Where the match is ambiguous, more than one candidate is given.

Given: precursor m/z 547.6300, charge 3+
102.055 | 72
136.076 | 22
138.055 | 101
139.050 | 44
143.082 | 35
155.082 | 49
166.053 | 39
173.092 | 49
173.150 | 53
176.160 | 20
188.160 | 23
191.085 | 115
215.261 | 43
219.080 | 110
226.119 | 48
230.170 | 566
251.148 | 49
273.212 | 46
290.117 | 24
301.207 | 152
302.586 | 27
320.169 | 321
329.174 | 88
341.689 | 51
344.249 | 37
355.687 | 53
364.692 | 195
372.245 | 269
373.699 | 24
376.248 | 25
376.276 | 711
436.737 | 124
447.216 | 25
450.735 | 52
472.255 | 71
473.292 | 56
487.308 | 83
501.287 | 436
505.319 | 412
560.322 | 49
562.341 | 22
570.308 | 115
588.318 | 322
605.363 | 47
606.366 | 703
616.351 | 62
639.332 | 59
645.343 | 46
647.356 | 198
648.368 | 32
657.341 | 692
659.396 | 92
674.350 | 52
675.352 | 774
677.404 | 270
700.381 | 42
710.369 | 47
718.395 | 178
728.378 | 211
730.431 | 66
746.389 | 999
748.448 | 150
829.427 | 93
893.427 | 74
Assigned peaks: 376.276 (y1); 505.319 (y2); 606.366 (y3); 677.404 (y4); 748.448 (y5); 301.207 (b1); 372.245 (b2); 501.287 (b3); 588.318 (b4); 675.352 (b5); 746.389 (b6); 893.427 (b7); 487.308 (y2-H2O); 659.396 (y4-H2O); 730.431 (y5-H2O); 570.308 (b4-H2O); 657.341 (b5-H2O); 728.378 (b6-H2O); 829.427 (b7-CH4SO); 273.212 (a1); 344.249 (a2); 473.292 (a3); 560.322 (a4); 647.356 (a5); 718.395 (a6); 143.082 (internal AA); 155.082 (internal AT-H2O); 173.092 (internal AT); 191.085 (internal AM[Oxidation]-CO); 219.080 (internal AM[Oxidation]); 290.117 (internal AM[Oxidation]A); 102.055 (E immonium); 230.170 (tag ion)
Possible sequences:
1. [TMT6plex]-AAESSAM[Oxidation]AATEK[TMT6plex] - 0.90
Elemental formula: C62[13C]8H119N15[15N]2O25S; Calculated mass: 1639.8493 Da; Error: +11.5 ppm; Explained intensity: 81%; From protein: NADH dehydrogenase [ubiquinone] 1 alpha subcomplex subunit 7 (Ndufa7, Q9Z1P6); Organism: Mus musculus; Residues the ladder does not order: none

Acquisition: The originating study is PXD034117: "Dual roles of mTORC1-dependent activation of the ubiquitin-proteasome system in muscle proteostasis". Derived from Mus musculus. Sample conditions: material: skeletal muscle. The proteins underwent trypsin digestion. Instrument: Q Exactive HF.